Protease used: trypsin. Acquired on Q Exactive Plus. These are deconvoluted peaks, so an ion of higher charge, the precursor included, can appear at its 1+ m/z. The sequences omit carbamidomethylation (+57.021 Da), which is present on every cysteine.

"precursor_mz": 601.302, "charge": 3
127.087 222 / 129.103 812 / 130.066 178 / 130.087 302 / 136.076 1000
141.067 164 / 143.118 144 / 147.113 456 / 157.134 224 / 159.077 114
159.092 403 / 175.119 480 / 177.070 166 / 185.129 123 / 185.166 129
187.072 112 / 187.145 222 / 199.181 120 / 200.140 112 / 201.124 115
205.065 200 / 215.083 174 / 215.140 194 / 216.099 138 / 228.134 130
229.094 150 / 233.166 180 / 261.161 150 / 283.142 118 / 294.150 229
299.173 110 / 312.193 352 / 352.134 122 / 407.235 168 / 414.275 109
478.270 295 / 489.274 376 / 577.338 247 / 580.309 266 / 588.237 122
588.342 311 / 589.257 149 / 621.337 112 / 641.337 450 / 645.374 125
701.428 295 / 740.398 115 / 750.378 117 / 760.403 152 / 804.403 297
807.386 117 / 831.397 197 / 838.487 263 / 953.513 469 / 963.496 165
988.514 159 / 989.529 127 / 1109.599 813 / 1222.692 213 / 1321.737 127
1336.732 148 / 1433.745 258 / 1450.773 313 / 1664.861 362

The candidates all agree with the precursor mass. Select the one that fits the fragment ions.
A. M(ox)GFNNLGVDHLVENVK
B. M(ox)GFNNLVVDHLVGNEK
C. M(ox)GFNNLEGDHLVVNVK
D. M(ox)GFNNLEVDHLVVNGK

Which one? A, M(ox)GFNNLGVDHLVENVK.

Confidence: high, 99%
Annotated peaks: y1 (147.113) | y4 (489.274) | y5 (588.342) | y6 (701.428) | y7 (838.487) | y8 (953.513) | y10 (1109.599) | y11 (1222.692) | y12 (1336.732) | y13 (1450.773) | b2 (205.065) | b3 (352.134) | y1-H2O (129.103) | y1-NH3 (130.087) | y13-NH3 (1433.745) | b2-CH4SO (141.067) | b8-H2O (831.397) | a2 (177.070)